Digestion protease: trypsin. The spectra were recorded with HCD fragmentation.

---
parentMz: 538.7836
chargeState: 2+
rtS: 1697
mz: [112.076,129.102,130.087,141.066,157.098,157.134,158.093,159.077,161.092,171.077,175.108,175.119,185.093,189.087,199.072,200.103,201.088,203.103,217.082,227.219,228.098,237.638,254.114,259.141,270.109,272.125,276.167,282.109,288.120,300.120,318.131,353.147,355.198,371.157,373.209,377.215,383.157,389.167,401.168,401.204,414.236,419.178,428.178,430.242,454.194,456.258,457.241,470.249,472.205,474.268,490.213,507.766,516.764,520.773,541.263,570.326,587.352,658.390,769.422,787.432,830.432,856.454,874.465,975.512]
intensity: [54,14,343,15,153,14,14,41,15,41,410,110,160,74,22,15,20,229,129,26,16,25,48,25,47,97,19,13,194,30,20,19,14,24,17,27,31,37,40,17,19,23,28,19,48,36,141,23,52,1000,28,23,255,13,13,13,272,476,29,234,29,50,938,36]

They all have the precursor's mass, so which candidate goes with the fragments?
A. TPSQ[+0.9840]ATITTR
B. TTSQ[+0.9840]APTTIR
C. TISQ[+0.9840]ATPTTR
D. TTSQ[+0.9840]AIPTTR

D: TTSQ[+0.9840]AIPTTR. How many b and y ions match? 4 for A, 9 for B, 5 for C and 12 for D.

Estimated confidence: very high
Fragment ions: 175.119 (y1), 276.167 (y2), 377.215 (y3), 474.268 (y4), 587.352 (y5), 658.390 (y6), 787.432 (y7), 874.465 (y8), 975.512 (y9), 203.103 (b2), 419.178 (b4), 490.213 (b5), 158.093 (y1-NH3), 259.141 (y2-NH3), 456.258 (y4-H2O), 457.241 (y4-NH3), 570.326 (y5-NH3), 769.422 (y7-H2O), 856.454 (y8-H2O), 185.093 (b2-H2O), 272.125 (b3-H2O), 401.168 (b4-H2O), 472.205 (b5-H2O), 175.108 (a2), 161.092 (TS-CO internal), 171.077 (TS-H2O internal), 189.087 (TS internal), 199.072 (SQ[+0.9840]-H2O internal), 201.088 (Q[+0.9840]A internal), 217.082 (SQ[+0.9840] internal), 270.109 (SQ[+0.9840]A-H2O internal), 288.120 (SQ[+0.9840]A internal), 300.120 (TSQ[+0.9840]-H2O internal), 318.131 (TSQ[+0.9840] internal), 389.167 (TSQ[+0.9840]A internal), 401.204 (SQ[+0.9840]AI internal)